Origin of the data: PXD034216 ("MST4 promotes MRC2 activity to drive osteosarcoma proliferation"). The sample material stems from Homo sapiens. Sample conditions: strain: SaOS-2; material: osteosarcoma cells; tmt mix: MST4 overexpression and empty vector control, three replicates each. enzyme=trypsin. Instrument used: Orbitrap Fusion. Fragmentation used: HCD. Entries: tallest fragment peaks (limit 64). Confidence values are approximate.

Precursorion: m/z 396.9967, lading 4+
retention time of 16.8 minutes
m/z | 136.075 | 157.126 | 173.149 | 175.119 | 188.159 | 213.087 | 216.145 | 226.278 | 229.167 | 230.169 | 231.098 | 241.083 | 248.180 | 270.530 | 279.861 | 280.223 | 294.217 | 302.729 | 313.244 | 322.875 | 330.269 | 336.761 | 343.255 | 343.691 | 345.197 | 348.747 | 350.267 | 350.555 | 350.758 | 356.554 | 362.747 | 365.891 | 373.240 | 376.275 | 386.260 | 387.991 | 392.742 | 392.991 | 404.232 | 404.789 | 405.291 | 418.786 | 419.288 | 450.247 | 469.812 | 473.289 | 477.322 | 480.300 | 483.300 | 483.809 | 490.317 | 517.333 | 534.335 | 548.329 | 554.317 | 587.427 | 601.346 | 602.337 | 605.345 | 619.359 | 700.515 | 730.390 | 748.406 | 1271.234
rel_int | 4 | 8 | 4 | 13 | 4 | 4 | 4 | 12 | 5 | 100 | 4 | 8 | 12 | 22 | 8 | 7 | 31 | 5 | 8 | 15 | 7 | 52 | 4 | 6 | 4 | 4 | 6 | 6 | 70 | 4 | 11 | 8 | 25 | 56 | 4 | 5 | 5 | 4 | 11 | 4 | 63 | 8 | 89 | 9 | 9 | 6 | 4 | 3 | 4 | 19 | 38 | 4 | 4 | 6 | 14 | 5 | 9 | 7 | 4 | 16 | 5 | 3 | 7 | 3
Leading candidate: (tmt)-K(tmt)LHEENK(tmt)
Probability correct: 99%
PTMs: a TMT 6/10/11-plex tag on the N-terminus, a TMT 6/10/11-plex tag on K1 and a TMT 6/10/11-plex tag on K7; Chemical formula: C62[13C]12H124N15[15N]3O19; Theoretical neutral mass: 1583.9604 Da; Intensity explained: 56%; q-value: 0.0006; Protein: Large subunit GTPase 1 homolog (LSG1, Q9H089); Residues: 102-108; Species: Homo sapiens; Order not shown by the fragments: none
Fragment assignments: 230.169: cleaved tag | 279.861: b3(3+) | 294.217: b1(2+) | 322.875: b4(3+) | 350.758: b2(2+) | 365.891: b5(3+) | 376.275: y1 | 392.742: parent-NH3(4+) | 392.991: parent-NH3(4+) isotope | 419.288: b3(2+) | 473.289: y2-NH3 | 483.809: b4(2+) | 490.317: y2 | 548.329: b5(2+) | 587.427: b1 | 601.346: y3-H2O | 602.337: y3-NH3 | 605.345: b6(2+) | 619.359: y3 | 700.515: b2 | 730.390: y4-H2O | 748.406: y4